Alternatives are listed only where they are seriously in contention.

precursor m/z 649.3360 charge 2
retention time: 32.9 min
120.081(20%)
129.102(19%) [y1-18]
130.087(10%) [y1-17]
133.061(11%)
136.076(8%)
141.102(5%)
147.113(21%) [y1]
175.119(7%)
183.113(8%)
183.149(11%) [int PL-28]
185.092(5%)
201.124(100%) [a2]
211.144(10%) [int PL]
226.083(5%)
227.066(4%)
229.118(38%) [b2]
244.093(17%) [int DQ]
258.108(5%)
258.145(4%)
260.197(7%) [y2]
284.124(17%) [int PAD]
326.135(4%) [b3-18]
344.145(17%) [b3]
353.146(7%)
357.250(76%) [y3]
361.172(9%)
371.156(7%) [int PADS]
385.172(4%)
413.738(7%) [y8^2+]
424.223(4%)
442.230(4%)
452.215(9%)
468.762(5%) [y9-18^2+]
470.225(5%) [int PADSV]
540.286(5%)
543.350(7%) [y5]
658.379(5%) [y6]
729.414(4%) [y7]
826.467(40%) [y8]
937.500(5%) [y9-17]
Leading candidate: DLDQPADSVPLK, very strong, 99%
Modified residues: none
Formula: C56H92N14O21
Precursor error: +1.0 ppm
Bonds covered: 9 of 11
Measured neutral mass: 1296.657 Da
Residues whose order the peaks leave open: D1-L2, S8-V9

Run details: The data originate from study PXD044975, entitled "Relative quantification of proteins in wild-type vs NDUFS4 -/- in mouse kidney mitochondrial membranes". This one is from Mus musculus. Conditions of this sample: material: kidney mitochondrial membranes; genotype: wild type; health: healthy; time: age 4-5 weeks. Peptides were produced with trypsin as the protease. Measured on Q Exactive HF (HCD).